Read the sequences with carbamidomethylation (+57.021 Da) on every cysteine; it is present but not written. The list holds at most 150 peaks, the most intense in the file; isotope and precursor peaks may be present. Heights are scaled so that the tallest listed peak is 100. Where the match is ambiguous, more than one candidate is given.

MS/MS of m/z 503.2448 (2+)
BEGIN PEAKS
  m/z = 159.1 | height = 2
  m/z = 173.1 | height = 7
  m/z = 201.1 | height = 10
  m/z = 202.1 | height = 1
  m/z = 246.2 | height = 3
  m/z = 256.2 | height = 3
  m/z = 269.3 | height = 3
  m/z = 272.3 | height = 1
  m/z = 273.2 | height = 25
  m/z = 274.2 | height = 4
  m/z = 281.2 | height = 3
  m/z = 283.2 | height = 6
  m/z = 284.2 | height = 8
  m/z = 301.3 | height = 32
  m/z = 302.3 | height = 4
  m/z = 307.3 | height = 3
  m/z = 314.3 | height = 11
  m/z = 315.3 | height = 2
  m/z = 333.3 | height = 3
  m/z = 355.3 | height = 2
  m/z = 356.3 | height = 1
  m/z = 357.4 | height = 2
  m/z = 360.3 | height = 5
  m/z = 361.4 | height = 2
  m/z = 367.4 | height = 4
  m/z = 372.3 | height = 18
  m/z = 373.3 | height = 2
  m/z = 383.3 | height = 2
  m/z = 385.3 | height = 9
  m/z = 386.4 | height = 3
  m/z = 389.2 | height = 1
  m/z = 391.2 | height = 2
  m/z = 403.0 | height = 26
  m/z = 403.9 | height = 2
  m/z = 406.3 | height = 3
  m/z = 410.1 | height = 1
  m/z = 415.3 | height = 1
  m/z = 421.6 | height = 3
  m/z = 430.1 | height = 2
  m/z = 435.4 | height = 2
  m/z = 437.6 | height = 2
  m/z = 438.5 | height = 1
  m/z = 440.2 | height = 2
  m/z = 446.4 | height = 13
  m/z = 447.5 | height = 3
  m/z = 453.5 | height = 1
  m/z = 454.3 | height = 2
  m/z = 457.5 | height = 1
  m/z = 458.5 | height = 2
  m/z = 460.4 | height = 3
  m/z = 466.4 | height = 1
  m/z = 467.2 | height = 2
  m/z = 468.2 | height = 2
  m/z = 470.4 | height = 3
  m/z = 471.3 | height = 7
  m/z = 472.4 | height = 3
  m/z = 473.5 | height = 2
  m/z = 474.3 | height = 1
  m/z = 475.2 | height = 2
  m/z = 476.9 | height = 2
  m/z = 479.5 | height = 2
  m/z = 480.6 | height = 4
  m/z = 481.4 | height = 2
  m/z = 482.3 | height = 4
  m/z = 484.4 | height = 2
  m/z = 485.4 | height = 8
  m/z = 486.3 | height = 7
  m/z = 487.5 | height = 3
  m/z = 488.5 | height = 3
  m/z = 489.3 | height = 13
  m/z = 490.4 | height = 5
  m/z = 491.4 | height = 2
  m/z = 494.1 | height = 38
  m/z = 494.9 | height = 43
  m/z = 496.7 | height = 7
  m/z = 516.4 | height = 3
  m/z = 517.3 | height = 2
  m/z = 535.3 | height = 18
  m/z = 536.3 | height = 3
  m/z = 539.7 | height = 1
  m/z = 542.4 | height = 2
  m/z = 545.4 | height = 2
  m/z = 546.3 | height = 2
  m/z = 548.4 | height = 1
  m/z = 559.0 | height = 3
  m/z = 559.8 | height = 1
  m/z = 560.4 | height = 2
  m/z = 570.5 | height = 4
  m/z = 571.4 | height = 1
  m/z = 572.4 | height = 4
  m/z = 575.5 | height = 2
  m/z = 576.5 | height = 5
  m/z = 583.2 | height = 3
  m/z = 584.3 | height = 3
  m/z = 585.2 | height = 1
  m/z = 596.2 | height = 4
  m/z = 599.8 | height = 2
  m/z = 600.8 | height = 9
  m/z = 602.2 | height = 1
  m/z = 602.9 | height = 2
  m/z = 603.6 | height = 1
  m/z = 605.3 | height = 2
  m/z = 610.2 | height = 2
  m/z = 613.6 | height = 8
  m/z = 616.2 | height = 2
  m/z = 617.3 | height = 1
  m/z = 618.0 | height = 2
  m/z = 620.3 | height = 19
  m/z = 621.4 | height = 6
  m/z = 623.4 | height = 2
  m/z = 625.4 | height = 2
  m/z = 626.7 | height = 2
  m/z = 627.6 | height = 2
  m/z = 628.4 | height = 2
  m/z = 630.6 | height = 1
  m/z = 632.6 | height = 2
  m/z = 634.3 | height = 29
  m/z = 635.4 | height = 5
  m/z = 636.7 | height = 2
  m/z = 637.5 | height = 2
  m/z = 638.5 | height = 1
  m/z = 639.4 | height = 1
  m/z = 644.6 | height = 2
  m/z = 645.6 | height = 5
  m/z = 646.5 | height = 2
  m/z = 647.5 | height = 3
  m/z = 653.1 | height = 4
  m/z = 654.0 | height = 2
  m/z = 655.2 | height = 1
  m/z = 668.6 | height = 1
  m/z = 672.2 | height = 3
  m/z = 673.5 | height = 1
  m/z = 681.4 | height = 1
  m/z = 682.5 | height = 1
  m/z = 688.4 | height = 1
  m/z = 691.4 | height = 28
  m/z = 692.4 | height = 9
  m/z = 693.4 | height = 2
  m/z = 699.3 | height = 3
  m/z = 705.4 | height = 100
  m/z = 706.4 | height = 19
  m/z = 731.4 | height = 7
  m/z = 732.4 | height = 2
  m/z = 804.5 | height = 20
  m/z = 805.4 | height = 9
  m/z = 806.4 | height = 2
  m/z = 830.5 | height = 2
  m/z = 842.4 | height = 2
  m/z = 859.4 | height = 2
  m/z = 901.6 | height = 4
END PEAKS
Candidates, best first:
1) NWAVEVCK [0.99]
Mods: only the fixed ones; Elemental formula: C44H68N12O13S; Calculated monoisotopic mass: 1004.4750 Da; Error: +0.1 ppm; Share of listed intensity explained: 41%; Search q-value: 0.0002; Neutral mass: 1004.475 Da
Labelled peaks:
m/z 705.4: y6
m/z 494.1: precursor-H2O²⁺
m/z 301.3: b2
m/z 634.3: y5
m/z 273.2: a2
m/z 706.4: y6 M+1
m/z 535.3: y4
m/z 372.3: b3
m/z 446.4: y7²⁺
m/z 284.2: b2-NH3
m/z 471.3: b4
m/z 283.2: b2-H2O
m/z 635.4: y5 M+1
m/z 406.3: y3
m/z 536.3: y4 M+1
m/z 699.3: b6
m/z 307.3: y2
m/z 472.4: b4 M+1
m/z 859.4: b7
m/z 373.3: b3 M+1
m/z 454.3: b4-NH3

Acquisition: The biological material was derived from Magallana gigas. Sample conditions: material: gill mitochondria; extract: phosphoprotein-enriched mitochondrial proteins. Digestion protease: trypsin. Low-resolution MS/MS; allow 0.5 m/z on fragment masses.